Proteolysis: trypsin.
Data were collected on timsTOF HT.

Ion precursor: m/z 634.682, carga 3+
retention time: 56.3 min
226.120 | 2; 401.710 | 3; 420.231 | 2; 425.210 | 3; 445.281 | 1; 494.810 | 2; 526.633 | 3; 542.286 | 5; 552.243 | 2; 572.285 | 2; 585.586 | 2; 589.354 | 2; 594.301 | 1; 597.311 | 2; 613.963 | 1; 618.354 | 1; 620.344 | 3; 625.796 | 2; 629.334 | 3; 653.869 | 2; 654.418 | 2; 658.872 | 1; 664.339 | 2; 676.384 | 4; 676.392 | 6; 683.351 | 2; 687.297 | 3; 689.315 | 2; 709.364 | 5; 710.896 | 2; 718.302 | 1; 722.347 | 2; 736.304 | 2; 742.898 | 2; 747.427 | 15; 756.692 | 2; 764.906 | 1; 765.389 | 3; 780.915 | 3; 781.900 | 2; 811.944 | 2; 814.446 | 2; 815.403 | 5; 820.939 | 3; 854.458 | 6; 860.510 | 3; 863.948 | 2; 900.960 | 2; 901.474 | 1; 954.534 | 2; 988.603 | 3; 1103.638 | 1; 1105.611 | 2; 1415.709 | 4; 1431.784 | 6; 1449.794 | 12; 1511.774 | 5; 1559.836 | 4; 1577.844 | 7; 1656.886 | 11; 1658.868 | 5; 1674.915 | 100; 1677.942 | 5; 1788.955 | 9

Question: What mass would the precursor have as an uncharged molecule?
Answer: Taking the proton mass 1.00728 off the m/z and then multiplying by 3 gives 1901.024 Da.

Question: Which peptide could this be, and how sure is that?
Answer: LNPQQAFDKLASTIDLK
Probability correct: 0.99
Other candidates: -

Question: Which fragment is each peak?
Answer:
ion	m/z
y5	589.354
y6	676.384
y7	747.427
y8	860.510
y9	988.603
y9++	494.810
y10	1103.638
y13	1449.794
y14	1577.844
y15	1674.915
y16	1788.955
y13-H2O	1431.784
y14-H2O	1559.836
y14-NH3++	780.915
y15-H2O	1656.886
internal PQ	226.120
internal PQQAF	572.285

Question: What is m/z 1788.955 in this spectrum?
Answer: The peak at m/z 1788.955 comes from y16, that is, the last 16 residues (NPQQAFDKLASTIDLK), charge 1+.

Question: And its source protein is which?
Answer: T9SS C-terminal target domain-containing protein (D1632_13315, A0A3M7L9C6), residues 109 to 125.

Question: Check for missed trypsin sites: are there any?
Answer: Count: 1. Location: after K9.

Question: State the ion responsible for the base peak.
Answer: Peak m/z 1674.915 -> y15: the last 15 residues (PQQAFDKLASTIDLK), charge 1+.